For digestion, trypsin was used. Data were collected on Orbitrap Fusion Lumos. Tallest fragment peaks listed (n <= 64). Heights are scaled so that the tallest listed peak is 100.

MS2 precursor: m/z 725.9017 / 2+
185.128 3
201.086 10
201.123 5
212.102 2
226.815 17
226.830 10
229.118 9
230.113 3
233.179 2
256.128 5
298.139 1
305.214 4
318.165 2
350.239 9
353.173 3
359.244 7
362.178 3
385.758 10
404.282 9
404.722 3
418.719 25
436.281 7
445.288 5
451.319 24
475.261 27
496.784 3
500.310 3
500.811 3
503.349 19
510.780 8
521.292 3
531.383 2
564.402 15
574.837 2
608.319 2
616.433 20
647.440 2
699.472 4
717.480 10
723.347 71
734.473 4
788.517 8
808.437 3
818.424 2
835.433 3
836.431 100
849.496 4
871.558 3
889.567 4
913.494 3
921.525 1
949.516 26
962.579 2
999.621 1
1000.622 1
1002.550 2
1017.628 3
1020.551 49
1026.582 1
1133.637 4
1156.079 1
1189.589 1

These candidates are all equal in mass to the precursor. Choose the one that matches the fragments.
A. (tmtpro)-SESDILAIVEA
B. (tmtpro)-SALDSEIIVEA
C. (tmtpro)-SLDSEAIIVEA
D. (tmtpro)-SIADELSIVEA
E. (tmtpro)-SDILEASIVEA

Choice A, (tmtpro)-SESDILAIVEA. b and y ion matches: 8 for A, 3 for B, 4 for C, 3 for D and 3 for E.

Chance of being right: 99%
Peak labels: 185.128 = internal LA, 201.086 = y2-H2O, 201.123 = internal DI-CO, 229.118 = internal DI, 305.214 = intact tag, 318.165 = y3, 521.292 = b2, 608.319 = b3, 723.347 = b4, 808.437 = a5, 818.424 = b5-H2O, 836.431 = b5, 921.525 = a6, 949.516 = b6, 1002.550 = b7-H2O, 1020.551 = b7, 1133.637 = b8